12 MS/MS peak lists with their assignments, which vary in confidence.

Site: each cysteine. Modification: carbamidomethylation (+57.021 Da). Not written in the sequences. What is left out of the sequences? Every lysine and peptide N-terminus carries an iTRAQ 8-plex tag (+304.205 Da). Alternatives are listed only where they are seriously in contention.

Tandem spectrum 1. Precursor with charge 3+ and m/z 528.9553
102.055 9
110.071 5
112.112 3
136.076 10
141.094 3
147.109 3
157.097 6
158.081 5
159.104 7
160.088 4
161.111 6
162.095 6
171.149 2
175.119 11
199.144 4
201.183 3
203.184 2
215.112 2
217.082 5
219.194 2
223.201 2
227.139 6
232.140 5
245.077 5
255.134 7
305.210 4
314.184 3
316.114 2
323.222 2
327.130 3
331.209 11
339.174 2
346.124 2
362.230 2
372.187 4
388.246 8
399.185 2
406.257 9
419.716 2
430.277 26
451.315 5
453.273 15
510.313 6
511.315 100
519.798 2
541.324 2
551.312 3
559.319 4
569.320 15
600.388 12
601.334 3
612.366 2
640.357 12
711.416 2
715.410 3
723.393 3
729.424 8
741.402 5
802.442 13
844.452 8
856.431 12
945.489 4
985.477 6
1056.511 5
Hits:
1) TYATDEAVVVGR (0.99)
Calculated mass: 1583.8462 Da
Intensity explained: 42%
Fragment annotation: 102.055 imm. E | 136.076 imm. Y | 175.119 y1 | 215.112 y2-NH3 | 232.140 y2 | 305.210 tag ion | 314.184 y3-NH3 | 316.114 internal DEA | 331.209 y3 | 346.124 internal TDE | 406.257 b1 | 430.277 y4 | 541.324 a2 | 551.312 b2-H2O | 569.320 b2 | 600.388 y6 | 612.366 a3 | 640.357 b3 | 711.416 y7-H2O | 723.393 b4-H2O | 729.424 y7 | 741.402 b4 | 844.452 y8 | 856.431 b5 | 945.489 y9 | 985.477 b6 | 1056.511 b7

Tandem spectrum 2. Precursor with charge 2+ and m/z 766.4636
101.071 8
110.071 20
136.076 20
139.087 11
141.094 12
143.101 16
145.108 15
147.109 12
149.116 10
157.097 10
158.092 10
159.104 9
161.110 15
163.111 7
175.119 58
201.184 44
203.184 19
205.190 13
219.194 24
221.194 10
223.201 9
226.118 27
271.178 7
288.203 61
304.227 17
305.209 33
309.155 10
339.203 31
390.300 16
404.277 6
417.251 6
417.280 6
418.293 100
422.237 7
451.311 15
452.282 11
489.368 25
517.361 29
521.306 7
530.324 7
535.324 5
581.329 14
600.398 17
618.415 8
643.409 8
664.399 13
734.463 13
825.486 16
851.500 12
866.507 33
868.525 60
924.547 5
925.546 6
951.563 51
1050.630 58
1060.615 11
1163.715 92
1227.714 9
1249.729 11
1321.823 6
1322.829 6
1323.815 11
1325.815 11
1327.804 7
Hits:
1) LVM[Oxidation]PQLLEIR (0.99)
Calculated mass: 1530.9110 Da
Intensity explained: 50%
Fragment annotation: 101.071 imm. Q | 158.092 y1-NH3 | 175.119 y1 | 271.178 y2-NH3 | 288.203 y2 | 339.203 internal PQL | 390.300 a1 | 417.251 y3 | 418.293 b1 | 452.282 internal PQLL | 489.368 a2 | 517.361 b2 | 530.324 y4 | 581.329 internal PQLLE | 600.398 b3-CH4SO | 643.409 y5 | 664.399 b3 | 734.463 parent-CH4SO 2+ | 851.500 y7-NH3 | 868.525 y7 | 951.563 y8-CH4SO | 1050.630 y9-CH4SO | 1227.714 b8-NH3

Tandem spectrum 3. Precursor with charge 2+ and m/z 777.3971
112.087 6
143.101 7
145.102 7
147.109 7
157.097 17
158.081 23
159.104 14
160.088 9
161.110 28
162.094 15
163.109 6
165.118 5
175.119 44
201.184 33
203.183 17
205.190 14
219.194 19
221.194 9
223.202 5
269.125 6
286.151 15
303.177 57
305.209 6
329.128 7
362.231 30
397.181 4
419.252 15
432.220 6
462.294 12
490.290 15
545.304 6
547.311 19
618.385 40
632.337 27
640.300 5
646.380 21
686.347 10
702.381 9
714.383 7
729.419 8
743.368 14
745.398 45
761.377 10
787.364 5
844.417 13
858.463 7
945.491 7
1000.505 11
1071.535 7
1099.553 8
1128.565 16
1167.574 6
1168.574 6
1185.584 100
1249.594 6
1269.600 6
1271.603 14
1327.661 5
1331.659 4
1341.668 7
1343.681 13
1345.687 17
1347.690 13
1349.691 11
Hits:
1) GGAGVM[Oxidation]ESLEQR (0.99)
Calculated mass: 1552.7822 Da
Intensity explained: 47%
Fragment annotation: 112.087 imm. R-NH3 | 175.119 y1 | 286.151 y2-NH3 | 303.177 y2 | 362.231 b1 | 419.252 b2 | 432.220 y3 | 462.294 a3 | 490.290 b3 | 545.304 y4 | 547.311 b4 | 618.385 a5 | 632.337 y5 | 646.380 b5 | 729.419 b6-CH4SO | 743.368 y6-H2O | 745.398 parent-CH4SO 2+ | 761.377 y6 | 844.417 y7-CH4SO | 858.463 b7-CH4SO | 945.491 b8-CH4SO | 1000.505 y9-CH4SO | 1071.535 y10-CH4SO | 1128.565 y11-CH4SO

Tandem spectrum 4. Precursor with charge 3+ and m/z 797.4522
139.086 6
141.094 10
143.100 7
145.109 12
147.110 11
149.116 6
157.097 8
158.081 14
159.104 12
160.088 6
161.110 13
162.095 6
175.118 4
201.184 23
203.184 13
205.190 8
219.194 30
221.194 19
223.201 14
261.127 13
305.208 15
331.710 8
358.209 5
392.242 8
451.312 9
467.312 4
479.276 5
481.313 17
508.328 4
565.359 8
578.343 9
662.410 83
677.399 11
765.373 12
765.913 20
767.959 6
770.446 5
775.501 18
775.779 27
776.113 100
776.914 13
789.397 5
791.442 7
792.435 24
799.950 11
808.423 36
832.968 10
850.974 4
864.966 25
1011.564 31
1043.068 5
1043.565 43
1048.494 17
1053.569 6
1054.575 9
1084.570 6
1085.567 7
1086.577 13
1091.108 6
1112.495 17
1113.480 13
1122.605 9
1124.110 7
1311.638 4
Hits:
1) SSVVDKEM[Oxidation]DIPGGK (0.99)
Calculated mass: 2389.3291 Da
Intensity explained: 39%
Fragment annotation: 331.710 y4 2+ | 392.242 b1 | 451.312 y1 | 479.276 b2 | 565.359 y3 | 578.343 b3 | 662.410 y4 | 677.399 b7 2+ | 775.501 y5 | 776.113 parent-CH4SO 3+ | 791.442 parent-H2O 3+ | 792.435 b5 | 799.950 y9 2+ | 808.423 b9 2+ | 864.966 b10 2+

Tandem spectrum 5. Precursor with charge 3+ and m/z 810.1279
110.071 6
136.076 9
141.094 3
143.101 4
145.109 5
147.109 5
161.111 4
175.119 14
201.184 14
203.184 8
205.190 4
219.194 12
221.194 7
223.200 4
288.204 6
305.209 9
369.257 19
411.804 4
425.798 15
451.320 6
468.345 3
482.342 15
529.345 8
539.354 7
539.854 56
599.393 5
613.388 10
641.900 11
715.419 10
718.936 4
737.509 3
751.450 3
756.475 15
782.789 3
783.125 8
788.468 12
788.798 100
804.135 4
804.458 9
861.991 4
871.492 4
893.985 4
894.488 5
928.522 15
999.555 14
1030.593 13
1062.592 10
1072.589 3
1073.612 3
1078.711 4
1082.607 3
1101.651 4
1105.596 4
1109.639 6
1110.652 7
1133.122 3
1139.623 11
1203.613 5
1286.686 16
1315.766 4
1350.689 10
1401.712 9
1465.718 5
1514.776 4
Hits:
1) KLLDFGM[Oxidation]AGDNIGALLR (0.99)
Calculated mass: 2427.3769 Da
Intensity explained: 65%
Fragment annotation: 175.119 y1 | 288.204 y2 | 369.257 b1 2+ | 425.798 b2 2+ | 482.342 b3 2+ | 529.345 y5 | 539.854 b4 2+ | 613.388 b5 2+ | 641.900 b6 2+ | 715.419 b7 2+ | 737.509 b1 | 756.475 y7 | 788.798 parent-CH4SO 3+ | 804.135 parent-H2O 3+ | 804.458 parent-NH3 3+ | 871.492 y8 | 893.985 b11 2+ | 894.488 b11 2+ 13C | 928.522 y9 | 999.555 y10 | 1062.592 b15-NH3 2+ | 1078.711 b4 | 1203.613 y12 | 1286.686 y13-CH4SO | 1350.689 y13 | 1401.712 y14-CH4SO | 1465.718 y14

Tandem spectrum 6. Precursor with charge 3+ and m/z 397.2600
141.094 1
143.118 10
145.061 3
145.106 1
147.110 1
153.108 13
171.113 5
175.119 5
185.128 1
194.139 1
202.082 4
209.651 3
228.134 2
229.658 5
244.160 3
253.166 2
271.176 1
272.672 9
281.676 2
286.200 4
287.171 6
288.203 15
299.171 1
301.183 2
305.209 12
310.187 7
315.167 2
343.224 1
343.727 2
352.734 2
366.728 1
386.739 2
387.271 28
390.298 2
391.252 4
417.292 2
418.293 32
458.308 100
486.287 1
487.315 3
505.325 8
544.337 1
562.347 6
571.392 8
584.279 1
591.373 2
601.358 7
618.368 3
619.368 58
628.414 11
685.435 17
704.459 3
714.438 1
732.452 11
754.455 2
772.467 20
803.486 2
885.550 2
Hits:
1) LSGGIAVIR (0.90)
Calculated mass: 1188.7497 Da
Intensity explained: 84%
Fragment annotation: 143.118 internal GI-CO | 145.061 internal SG | 171.113 internal GI | 175.119 y1 | 185.128 internal IA | 194.139 y3 2+ | 202.082 internal SGG | 228.134 internal GGI | 229.658 y4 2+ | 271.176 y2-NH3 | 286.200 y5 2+ | 288.203 y2 | 299.171 internal GGIA | 315.167 internal SGGI | 343.224 y7 2+ | 386.739 y8 2+ | 387.271 y3 | 390.298 a1 | 391.252 parent-H2O 3+ | 418.293 b1 | 458.308 y4 | 487.315 b2-H2O | 505.325 b2 | 544.337 b3-H2O | 562.347 b3 | 571.392 y5 | 591.373 a4 | 601.358 b4-H2O | 619.368 b4 | 628.414 y6 | 685.435 y7 | 704.459 a5 | 714.438 b5-H2O | 732.452 b5 | 754.455 y8-H2O | 772.467 y8 | 803.486 b6

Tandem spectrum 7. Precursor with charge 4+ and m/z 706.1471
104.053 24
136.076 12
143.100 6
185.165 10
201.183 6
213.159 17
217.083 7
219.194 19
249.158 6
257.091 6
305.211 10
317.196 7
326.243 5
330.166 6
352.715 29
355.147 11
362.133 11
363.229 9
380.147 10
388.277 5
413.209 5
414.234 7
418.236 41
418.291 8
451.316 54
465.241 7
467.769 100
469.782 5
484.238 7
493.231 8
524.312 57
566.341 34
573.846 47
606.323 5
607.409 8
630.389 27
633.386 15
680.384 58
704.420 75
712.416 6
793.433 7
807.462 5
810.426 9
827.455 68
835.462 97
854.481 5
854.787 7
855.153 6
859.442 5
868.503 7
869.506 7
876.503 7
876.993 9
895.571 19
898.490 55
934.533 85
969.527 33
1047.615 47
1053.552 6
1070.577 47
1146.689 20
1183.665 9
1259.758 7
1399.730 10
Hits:
1) TVGAAMVLVLYSEITAAFNDK (0.99)
Calculated mass: 2820.5557 Da
Intensity explained: 63%
Fragment annotation: 104.053 imm. M | 136.076 imm. Y | 185.165 internal VL-CO | 213.159 internal VL | 217.083 internal SE | 305.211 tag ion | 326.243 internal LVL | 330.166 internal SEI | 362.133 internal YSE-H2O | 380.147 internal YSE | 414.234 y4 2+ | 451.316 y1 | 493.231 internal LYSE | 566.341 y2 | 633.386 b4 | 680.384 y3 | 704.420 b5 | 807.462 a6 | 810.426 y4-NH3 | 827.455 y4 | 835.462 b6 | 898.490 y5 | 934.533 b7 | 969.527 y6 | 1047.615 b8 | 1053.552 y7-NH3 | 1070.577 y7 | 1146.689 b9 | 1183.665 y8 | 1259.758 b10 | 1399.730 y10

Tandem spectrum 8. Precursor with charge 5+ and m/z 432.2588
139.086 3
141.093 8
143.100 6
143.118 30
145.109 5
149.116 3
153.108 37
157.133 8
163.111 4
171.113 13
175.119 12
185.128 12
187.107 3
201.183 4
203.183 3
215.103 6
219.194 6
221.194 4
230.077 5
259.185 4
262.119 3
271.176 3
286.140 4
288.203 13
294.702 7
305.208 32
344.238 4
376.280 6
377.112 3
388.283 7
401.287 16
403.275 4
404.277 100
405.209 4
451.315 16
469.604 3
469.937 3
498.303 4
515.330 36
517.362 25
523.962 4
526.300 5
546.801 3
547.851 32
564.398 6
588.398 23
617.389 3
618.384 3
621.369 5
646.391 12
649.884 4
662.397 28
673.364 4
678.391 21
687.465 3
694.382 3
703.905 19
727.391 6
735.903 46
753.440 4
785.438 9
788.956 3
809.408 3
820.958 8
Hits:
1) VIAVDGGM[Oxidation]KFNIIR (0.99)
Calculated mass: 2156.2601 Da
Intensity explained: 73%
Fragment annotation: 143.118 internal AV-CO | 157.133 internal IA-CO | 171.113 internal AV | 175.119 y1 | 185.128 internal IA | 187.107 internal VD-CO | 215.103 internal VD | 230.077 internal DGG | 262.119 internal FN | 271.176 y2-NH3 | 286.140 internal AVD | 288.203 y2 | 376.280 a1 | 377.112 internal DGGM[Oxidation] | 401.287 y3 | 404.277 b1 | 498.303 y4-NH3 | 515.330 y4 | 517.362 b2 | 523.962 y11 3+ | 547.851 y6 2+ | 588.398 b3 | 621.369 y7 2+ | 646.391 y9-CH4SO 2+ | 649.884 y8 2+ | 662.397 y5 | 678.391 y9 2+ | 687.465 b4 | 694.382 internal GGM[Oxidation]K | 703.905 y10-CH4SO 2+ | 727.391 y10-NH3 2+ | 735.903 y10 2+ | 753.440 y11-CH4SO 2+ | 785.438 y11 2+ | 788.956 y12-CH4SO 2+ | 820.958 y12 2+

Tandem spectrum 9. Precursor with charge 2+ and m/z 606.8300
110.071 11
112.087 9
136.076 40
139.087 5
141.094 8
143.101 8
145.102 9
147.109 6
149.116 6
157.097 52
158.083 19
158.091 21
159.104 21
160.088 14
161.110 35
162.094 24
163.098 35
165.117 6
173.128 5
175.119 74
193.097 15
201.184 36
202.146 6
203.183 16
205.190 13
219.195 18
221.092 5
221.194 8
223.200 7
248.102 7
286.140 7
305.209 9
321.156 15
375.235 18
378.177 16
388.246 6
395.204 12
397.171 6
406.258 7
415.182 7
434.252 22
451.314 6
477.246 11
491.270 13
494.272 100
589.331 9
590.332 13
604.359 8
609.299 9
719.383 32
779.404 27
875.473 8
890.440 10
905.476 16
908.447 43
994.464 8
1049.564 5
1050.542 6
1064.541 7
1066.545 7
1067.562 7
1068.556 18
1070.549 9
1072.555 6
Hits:
1) EGLDVGYR (0.99)
Calculated mass: 1211.6453 Da
Intensity explained: 41%
Fragment annotation: 112.087 imm. R-NH3 | 136.076 imm. Y | 158.091 y1-NH3 | 175.119 y1 | 286.140 internal GLD | 321.156 y2-NH3 | 378.177 y3-NH3 | 395.204 y3 | 406.258 a1 | 434.252 b1 | 477.246 y4-NH3 | 491.270 b2 | 494.272 y4 | 604.359 b3 | 609.299 y5 | 719.383 b4 | 779.404 y7 | 875.473 b6

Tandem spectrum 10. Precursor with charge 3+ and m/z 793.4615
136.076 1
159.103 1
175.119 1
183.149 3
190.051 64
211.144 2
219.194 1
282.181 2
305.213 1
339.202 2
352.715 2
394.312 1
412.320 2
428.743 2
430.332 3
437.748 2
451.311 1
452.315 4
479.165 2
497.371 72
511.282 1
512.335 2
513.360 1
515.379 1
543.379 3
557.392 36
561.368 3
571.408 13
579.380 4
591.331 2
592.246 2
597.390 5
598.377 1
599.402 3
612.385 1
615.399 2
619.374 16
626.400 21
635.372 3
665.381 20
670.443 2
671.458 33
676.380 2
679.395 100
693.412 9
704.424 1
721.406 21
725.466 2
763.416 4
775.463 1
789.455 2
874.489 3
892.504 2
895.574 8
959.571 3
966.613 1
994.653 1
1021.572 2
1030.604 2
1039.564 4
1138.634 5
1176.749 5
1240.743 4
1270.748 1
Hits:
1) TNALSTFVPLAGIIGLM[Oxidation]LAR (0.90)
Calculated mass: 2377.3710 Da
Intensity explained: 9%
Fragment annotation: 175.119 y1 | 305.213 tag ion | 612.385 y6-CH4SO | 676.380 y6 | 704.424 b4 | 725.466 y7-CH4SO | 789.455 y7 | 874.489 b6-H2O | 892.504 b6 | 895.574 y9-CH4SO | 959.571 y9 | 966.613 y10-CH4SO | 1021.572 b7-H2O | 1030.604 y10 | 1039.564 b7 | 1138.634 b8 | 1176.749 y12-CH4SO | 1240.743 y12

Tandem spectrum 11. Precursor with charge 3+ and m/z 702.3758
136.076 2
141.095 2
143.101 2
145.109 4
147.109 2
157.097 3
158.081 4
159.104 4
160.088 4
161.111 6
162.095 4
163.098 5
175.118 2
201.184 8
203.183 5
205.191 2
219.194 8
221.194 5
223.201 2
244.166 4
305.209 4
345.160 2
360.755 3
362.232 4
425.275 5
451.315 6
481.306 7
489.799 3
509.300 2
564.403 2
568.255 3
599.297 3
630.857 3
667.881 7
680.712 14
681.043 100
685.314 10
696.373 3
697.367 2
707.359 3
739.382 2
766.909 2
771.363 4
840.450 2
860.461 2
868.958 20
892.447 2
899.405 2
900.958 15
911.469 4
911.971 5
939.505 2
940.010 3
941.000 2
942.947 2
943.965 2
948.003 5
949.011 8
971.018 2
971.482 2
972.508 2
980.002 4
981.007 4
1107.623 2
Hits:
1) GFM[Oxidation]DQVEEERLK (0.90)
Calculated mass: 2104.1084 Da
Intensity explained: 41%
Fragment annotation: 305.209 tag ion | 360.755 y3 2+ | 362.232 b1 | 425.275 y4 2+ | 451.315 y1 | 481.306 a2 | 489.799 y5 2+ | 509.300 b2 | 564.403 y2 | 667.881 y8 2+ | 681.043 parent-CH4SO 3+ | 696.373 parent-H2O 3+ | 771.363 b4 | 1107.623 y6

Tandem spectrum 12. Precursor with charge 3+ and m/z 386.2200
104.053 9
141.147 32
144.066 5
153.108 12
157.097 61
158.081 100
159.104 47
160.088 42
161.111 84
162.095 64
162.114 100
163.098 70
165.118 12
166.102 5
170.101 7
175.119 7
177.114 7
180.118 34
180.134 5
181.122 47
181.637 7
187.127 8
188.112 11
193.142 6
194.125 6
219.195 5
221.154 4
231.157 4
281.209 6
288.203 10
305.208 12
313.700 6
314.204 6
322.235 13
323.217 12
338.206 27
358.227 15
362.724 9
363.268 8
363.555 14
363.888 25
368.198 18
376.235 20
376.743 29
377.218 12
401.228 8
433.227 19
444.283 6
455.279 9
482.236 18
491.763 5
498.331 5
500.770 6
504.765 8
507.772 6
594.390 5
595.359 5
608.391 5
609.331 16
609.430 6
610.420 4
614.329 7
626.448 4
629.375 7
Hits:
1) RVDYSGR (0.80)
Fragment annotation: 160.088 y3 2+ | 175.119 y1 | 231.157 b1 2+ | 305.208 tag ion | 338.206 b3 2+ | 482.236 y4 | 491.763 b6 2+

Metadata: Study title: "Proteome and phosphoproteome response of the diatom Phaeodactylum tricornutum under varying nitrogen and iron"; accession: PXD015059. Sample from Phaeodactylum tricornutum. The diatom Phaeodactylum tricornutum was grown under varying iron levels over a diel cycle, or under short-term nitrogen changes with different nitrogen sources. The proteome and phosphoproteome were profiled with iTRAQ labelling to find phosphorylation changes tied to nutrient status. Digest: trypsin. Note that the instrument was LTQ Orbitrap Velos.